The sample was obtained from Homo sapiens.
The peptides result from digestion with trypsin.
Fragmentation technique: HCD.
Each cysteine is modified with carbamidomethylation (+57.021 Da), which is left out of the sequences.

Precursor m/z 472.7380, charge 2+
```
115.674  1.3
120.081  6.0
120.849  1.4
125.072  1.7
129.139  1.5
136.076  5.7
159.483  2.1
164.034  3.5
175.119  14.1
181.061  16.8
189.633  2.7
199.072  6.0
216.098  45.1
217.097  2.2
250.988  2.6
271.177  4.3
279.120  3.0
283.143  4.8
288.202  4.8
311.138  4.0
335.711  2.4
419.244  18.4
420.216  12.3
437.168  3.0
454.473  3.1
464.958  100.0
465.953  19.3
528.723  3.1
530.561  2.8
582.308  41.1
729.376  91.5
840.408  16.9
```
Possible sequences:
1. SQFYMLR, 99%
Mods: none; Formula: C43H65N11O11S; Precursor mass error: +3.0 ppm; Explained intensity: 59%; Cleavages seen: 5 of 6; Order taken from the database: S1-Q2
Fragment assignments: 120.081 imm(F), 136.076 imm(Y), 175.119 y1, 199.072 b2-NH3, 216.098 b2, 271.177 y2-NH3, 283.143 y4-NH3++, 288.202 y2, 311.138 int(FY), 419.244 y3, 582.308 y4, 729.376 y5, 840.408 y6-NH3